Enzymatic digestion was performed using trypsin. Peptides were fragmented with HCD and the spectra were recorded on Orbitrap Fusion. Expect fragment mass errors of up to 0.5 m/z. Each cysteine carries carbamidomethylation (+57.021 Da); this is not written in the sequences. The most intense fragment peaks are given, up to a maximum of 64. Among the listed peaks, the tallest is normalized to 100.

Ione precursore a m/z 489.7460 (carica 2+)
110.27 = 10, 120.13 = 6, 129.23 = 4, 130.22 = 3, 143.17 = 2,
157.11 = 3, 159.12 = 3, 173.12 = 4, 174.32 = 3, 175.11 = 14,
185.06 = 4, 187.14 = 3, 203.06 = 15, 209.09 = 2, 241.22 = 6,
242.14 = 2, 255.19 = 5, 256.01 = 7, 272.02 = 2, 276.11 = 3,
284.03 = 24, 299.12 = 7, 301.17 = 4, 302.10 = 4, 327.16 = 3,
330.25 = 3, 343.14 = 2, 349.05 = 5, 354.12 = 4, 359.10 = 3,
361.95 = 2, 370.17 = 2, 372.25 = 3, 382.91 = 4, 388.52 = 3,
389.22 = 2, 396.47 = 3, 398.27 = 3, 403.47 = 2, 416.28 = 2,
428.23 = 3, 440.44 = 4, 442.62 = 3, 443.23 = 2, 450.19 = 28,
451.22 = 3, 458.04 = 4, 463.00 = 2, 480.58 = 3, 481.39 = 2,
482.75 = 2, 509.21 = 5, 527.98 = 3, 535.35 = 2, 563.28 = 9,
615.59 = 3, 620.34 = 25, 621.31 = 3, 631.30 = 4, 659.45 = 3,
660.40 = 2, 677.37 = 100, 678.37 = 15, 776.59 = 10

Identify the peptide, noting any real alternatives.
DSVGGITSSR (prob. 99%)

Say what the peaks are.
y1-H2O at 157.11 | y1 or a2 at 175.11 | b2-H2O at 185.06 | b2 at 203.06 | b3-H2O at 284.03 | b3 at 302.10 | b4 at 359.10 | b5 at 416.28 | y4 at 450.19 | y4 M+1 at 451.22 | y5 at 563.28 | y6 at 620.34 | y6 M+1 at 621.31 | y7 at 677.37 | y7 M+1 at 678.37 | y8 at 776.59